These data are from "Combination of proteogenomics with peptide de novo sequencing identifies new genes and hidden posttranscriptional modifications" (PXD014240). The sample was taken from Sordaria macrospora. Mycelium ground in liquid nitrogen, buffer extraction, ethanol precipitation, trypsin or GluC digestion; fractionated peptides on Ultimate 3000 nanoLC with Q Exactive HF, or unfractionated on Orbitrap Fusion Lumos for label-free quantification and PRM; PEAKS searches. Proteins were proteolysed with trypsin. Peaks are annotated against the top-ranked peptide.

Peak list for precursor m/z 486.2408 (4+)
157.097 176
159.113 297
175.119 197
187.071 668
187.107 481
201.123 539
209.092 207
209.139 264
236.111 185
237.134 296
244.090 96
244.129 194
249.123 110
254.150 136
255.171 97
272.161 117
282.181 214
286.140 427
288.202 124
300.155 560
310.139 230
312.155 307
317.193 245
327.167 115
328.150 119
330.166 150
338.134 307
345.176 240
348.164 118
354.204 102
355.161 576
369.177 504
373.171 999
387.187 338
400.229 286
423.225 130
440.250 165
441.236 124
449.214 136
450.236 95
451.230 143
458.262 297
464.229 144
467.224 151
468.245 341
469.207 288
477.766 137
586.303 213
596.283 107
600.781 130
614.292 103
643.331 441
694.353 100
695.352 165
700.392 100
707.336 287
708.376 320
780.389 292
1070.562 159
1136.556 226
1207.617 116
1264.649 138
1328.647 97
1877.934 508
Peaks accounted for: y1 +R 175.119, y3 +AA 317.193, y4 +M(ox) 464.229, y6 +GW 707.336, y10 2+ 600.781, y11 +K 1328.647, b2 +HV 237.134, b4 +ET 467.224, b5 +F 614.292, y4-CH4SO 400.229, y6-CH4SO 643.331, y7-CH4SO 780.389, y10-CH4SO 1136.556, y11-CH4SO 1264.649, b3-H2O 348.164, b4-H2O 449.214, b5-H2O 596.283, a2 209.139
Proposed peptides: {"HVETFKDQIHGWM(ox)AAR": 0.99}
Molecular formula: C86H128N26O24S
Calculated monoisotopic mass: 1940.9316 Da
Explained intensity: 23%
Cleavages seen: 8 of 15
Species: Sordaria macrospora
Precursor neutral mass: 1940.934 Da